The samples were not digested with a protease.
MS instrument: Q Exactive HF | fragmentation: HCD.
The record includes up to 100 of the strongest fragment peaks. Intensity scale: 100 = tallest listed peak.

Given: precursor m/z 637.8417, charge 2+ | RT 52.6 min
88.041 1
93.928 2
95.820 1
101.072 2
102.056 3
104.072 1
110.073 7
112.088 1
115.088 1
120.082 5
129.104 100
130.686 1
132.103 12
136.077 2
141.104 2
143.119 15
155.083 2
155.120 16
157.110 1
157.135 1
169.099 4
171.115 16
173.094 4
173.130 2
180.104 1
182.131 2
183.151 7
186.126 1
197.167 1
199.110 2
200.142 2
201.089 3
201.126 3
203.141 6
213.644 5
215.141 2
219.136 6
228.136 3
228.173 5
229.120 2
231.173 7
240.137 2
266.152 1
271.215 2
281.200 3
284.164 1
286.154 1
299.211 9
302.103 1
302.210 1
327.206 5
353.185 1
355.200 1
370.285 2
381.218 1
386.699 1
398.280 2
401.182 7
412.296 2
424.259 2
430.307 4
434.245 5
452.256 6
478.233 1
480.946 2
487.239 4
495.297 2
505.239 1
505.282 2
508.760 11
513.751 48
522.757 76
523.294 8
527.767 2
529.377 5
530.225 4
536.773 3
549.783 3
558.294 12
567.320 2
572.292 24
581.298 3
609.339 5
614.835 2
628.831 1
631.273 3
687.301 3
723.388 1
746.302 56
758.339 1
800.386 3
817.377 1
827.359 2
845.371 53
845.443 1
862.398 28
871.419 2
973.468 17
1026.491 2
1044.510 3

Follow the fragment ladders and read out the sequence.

Neutral precursor mass: 1273.669 Da, from m/z 637.8417 at charge 2+.

y ions read from the C-terminal end; the starting point is water plus a proton (19.018):
y1 132.103: +113.085 = L/I
y2 231.173: +99.070 = V
y3 302.210: +71.037 = A
y4 430.307: +128.097 = K
y5 529.377: +99.070 = V
From: last y ion; to: whole peptide (MH+); difference: 745.30 = a stretch that the mass alone does not identify

From the N-terminus, the b series, with one proton (1.007) as its origin:
b2 286.154: +285.147 = tentatively E + R, or V + W, order unknown
b3 401.182: +115.028 = D
b4 530.225: +129.043 = E
b5 631.273: +101.048 = T
b6 746.302: +115.029 = D
b7 845.371: +99.069 = V
b8 973.468: +128.097 = K
b9 1044.510: +71.042 = A
Delta mass, final b ion to full peptide (MH+ minus water): 212.16 = tentatively L/I + V, order unknown

From these steps alone: {285.147}DETDVKAVL. Mass does not tell L from I, so L stands for either.

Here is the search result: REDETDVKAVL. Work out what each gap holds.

- RE: calculated 285.144, observed 285.147
Total: 1273.651 Da calculated, 1273.669 Da from the precursor.

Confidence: 0.99
Fragment matches: immonium D = 88.04 | immonium E = 102.06 | immonium R-NH3 = 112.09 | y1 = 132.10 | internal AV-CO = 143.12 | internal AV = 171.12 | internal KA = 200.14 | internal VK = 228.17 | y2 = 231.17 | b2 = 286.15 | internal VKA = 299.21 | y3 = 302.21 | internal VKAV = 398.28 | b3 = 401.18 | y4-H2O = 412.30 | y4 = 430.31 | b8-H2O++ = 478.23 | b8++ = 487.24 | b9-H2O++ = 513.75 | b9++ = 522.76 | y5 = 529.38 | b4 = 530.23 | b10++ = 572.29 | prec-H2O++ = 628.83 | b5 = 631.27 | b6 = 746.30 | a7 = 817.38 | b7-H2O = 827.36 | b7 = 845.37 | b8 = 973.47 | b9-H2O = 1026.49 | b9 = 1044.51